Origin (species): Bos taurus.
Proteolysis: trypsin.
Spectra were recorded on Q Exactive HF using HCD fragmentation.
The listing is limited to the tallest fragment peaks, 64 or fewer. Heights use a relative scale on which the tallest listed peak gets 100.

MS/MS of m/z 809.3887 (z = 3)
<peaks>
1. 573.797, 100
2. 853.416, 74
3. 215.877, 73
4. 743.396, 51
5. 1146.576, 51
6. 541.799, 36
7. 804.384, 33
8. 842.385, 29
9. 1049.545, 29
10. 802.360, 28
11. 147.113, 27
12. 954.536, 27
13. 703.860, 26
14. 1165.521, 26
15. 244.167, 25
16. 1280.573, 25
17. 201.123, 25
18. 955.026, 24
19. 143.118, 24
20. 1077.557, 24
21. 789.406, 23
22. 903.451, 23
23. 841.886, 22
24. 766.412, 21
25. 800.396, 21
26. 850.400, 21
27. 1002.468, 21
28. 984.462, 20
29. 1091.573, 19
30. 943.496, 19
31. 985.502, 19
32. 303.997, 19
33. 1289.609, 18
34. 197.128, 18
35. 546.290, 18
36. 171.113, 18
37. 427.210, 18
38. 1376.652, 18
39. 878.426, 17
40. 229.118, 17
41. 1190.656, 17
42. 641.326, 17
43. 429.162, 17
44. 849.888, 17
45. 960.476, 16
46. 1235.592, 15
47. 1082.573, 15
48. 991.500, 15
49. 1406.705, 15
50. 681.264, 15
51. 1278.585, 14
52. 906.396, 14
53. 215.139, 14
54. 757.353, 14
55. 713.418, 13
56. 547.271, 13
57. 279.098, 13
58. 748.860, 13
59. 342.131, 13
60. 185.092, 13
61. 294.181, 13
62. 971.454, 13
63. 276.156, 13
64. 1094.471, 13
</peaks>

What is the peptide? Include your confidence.
1. SPEDPYLSIYDPPVPDFTVM[Oxidation]K	0.99

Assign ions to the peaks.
{"y1": 147.113, "b2": 185.092, "int PPV": 294.181, "int PED": 342.131, "y7^2+": 427.210, "b4": 429.162, "y10-64^2+": 541.799, "y10^2+": 573.797, "y5": 641.326, "b7": 802.360, "y14-17^2+": 804.384, "y7": 853.416, "b9-18": 984.462, "b9": 1002.468, "y9": 1049.545, "y10": 1146.576, "b10": 1165.521, "b11": 1280.573}

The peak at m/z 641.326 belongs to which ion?
Assignment for m/z 641.326: y5, i.e. the last 5 residues (FTVMK), charge 1+.